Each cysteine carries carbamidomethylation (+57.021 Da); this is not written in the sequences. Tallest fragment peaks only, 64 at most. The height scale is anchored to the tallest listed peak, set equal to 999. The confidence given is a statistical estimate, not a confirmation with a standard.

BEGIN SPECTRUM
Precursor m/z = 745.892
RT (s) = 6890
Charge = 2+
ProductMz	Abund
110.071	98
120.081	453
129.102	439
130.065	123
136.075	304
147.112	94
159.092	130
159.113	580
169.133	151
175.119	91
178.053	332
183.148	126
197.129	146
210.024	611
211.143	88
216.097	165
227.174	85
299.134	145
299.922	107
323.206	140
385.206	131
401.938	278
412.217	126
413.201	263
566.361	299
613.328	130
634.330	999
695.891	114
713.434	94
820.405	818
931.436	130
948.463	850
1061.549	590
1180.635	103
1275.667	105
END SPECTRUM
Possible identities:
#1 QSTLIQWPSFQR, 99%
Share of listed intensity explained: 52%
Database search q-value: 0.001
Neutral mass: 1489.769 Da
Fragment matches:
y1: 175.12
y5: 634.33
y6: 820.41
y7: 948.46
y8: 1061.55
y10: 1275.67
b2: 216.10
y7-NH3: 931.44
b3-H2O: 299.13
b4-H2O: 412.22
b4-NH3: 413.20
internal LI: 227.17
imm. F: 120.08
imm. W: 159.09

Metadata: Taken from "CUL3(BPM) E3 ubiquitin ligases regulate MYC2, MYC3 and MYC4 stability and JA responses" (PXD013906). Sample species: Arabidopsis thaliana. The sample: material: seedlings; genotype: 35S:GFP-BPM6 overexpression; extract: co-immunoprecipitation. Protease: trypsin. The mass spectrometer used for acquisition was Q Exactive.